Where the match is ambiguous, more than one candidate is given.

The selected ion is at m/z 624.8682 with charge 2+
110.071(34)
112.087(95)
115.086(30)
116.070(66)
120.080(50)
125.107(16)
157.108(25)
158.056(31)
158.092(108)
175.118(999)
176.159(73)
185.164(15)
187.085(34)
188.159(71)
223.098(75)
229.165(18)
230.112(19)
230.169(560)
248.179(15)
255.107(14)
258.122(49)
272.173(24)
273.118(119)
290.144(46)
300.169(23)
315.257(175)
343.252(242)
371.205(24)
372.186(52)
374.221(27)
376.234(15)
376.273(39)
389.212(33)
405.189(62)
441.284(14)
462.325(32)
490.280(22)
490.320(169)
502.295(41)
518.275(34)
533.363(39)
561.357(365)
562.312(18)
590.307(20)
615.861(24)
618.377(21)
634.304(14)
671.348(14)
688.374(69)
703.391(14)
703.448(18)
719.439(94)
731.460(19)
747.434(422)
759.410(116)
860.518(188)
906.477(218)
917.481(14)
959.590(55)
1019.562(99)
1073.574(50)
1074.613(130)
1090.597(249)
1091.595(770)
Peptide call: (tmt)-LFAWIVDR [0.99]
PTMs: a TMT 6/10/11-plex tag on the N-terminus; Elemental formula: C58[13C]4H94N13[15N]O13; Precursor mass error: -0.9 ppm; Bonds covered: 7 of 7; Source protein: Uncharacterized protein (NEMVEDRAFT_v1g177548, A7RGF6); Protein's organism: Nematostella vectensis
What each peak is: 175.12: y_1, 230.17: whole tag, 747.43: b_4, 561.36: b_3, 343.25: b_1, 906.48: y_7, 860.52: b_5, 315.26: a_1, 490.32: b_2, 1074.61: b_7, 273.12: y_2-NH3, 759.41: y_6, 158.09: y_1-NH3, 112.09: imm(R-NH3), 719.44: a_4, 688.37: y_5, 405.19: int(FAW), 959.59: b_6, 372.19: y_3-NH3, 120.08: imm(F), 258.12: int(AW), 290.14: y_2, 502.30: y_4, 533.36: a_3, 518.28: int(FAWI), 389.21: y_3, 462.33: a_2, 157.11: y_1-H2O, 615.86: parent-H2O^2+, 371.21: y_3-H2O, 272.17: int(WI-CO), 300.17: int(WI), 671.35: y_5-NH3

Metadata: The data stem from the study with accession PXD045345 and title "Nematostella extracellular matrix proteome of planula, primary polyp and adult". Sample source (organism): Nematostella vectensis. Sample conditions: material: decellularized mesoglea (extracellular matrix). Cleavage enzyme: trypsin. MS used: Q Exactive.